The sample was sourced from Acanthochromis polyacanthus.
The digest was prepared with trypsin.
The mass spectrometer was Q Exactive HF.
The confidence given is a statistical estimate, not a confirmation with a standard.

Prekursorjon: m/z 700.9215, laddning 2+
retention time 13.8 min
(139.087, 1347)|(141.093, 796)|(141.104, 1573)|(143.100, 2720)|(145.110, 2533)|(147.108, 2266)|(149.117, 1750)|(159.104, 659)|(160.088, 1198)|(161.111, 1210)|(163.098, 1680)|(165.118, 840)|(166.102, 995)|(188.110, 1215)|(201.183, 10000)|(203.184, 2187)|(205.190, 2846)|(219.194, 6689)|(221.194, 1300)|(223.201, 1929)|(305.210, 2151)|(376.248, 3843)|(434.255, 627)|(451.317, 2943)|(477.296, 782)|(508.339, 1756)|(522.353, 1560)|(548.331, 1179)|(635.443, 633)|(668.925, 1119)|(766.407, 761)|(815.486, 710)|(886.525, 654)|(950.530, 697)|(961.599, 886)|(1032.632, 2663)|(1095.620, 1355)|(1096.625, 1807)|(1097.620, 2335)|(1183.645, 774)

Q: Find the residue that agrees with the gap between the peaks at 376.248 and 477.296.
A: The observed gap, 101.048, agrees with the residue mass of threonine (T), 101.048.

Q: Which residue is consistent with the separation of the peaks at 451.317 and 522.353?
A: That is a gap of 71.036, so it matches alanine (A) (residue mass 71.037).

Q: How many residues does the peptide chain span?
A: Residue count: 8.

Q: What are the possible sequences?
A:
#1 (itraq8)-ATAM(ox)AIAK(itraq8) (99%)

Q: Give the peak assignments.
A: 376.248 (b1), 451.317 (y1), 305.210 (whole tag), 522.353 (y2), 548.331 (b3), 668.925 (precursor-64^2+), 961.599 (y7-64), 477.296 (b2), 766.407 (b5), 815.486 (b6-64), 950.530 (b7), 886.525 (b7-64), 635.443 (y3)

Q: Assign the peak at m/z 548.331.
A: m/z 548.331 is labelled b3, which refers to the first 3 residues (ATA), charge 1+.